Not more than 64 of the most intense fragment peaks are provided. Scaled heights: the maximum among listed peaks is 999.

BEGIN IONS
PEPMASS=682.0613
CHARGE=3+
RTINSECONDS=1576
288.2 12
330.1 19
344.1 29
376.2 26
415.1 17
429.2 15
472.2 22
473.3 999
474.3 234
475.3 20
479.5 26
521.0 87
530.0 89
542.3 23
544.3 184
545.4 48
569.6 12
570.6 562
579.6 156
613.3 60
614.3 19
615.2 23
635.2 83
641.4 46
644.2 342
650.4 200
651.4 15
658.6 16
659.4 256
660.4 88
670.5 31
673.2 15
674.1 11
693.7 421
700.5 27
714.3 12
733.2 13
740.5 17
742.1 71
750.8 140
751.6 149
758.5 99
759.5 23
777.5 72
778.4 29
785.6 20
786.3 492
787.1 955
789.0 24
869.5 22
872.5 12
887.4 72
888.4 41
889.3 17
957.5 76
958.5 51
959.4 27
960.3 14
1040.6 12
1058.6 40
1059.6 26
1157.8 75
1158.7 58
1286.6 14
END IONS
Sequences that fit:
- [TMT6plex]-AQIASSGLTVEVDAPK[TMT6plex] | confident, 99%
PTMs: a TMT 6/10/11-plex tag on the N-terminus and a TMT 6/10/11-plex tag on K16; Molecular formula: C84[13C]8H156N20[15N]2O29; Explained intensity: 73%; From protein: Keratin, type I cytoskeletal 18 (KRT18, P05783); Organism: Homo sapiens; Order not shown by the fragments: A1-I3, S6-L8
Fragment annotation: 376.2 is y1 | 473.3 is y2 | 659.4 is y4 | 758.5 is y5 | 887.4 is y6 | 542.3 is b3 | 613.3 is b4 | 700.5 is b5 | 957.5 is b8 | 479.5 is b8^2+ | 1058.6 is b9 | 530.0 is b9^2+ | 1157.8 is b10 | 579.6 is b10^2+ | 644.2 is b11^2+ | 693.7 is b12^2+ | 750.8 is b13^2+ | 786.3 is b14^2+ | 641.4 is y4-18 | 869.5 is y6-18 | 521.0 is b9-18^2+ | 570.6 is b10-18^2+ | 635.2 is b11-18^2+ | 742.1 is b13-18^2+ | 777.5 is b14-18^2+ | 544.3 is y3 or y8^2+ | 474.3 is y2 isotope | 614.3 is b4 isotope | 660.4 is y4 isotope | 888.4 is y6 isotope | 958.5 is b8 isotope | 1059.6 is b9 isotope | 1158.7 is b10 isotope

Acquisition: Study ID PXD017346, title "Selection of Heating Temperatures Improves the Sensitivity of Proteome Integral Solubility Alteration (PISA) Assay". Biological source: Homo sapiens. The sample: material: cell line lysate. Cleavage enzyme: trypsin. The instrument was Orbitrap Fusion, and the fragmentation method was CID. Fragment masses are of low resolution, good to about 0.5 m/z.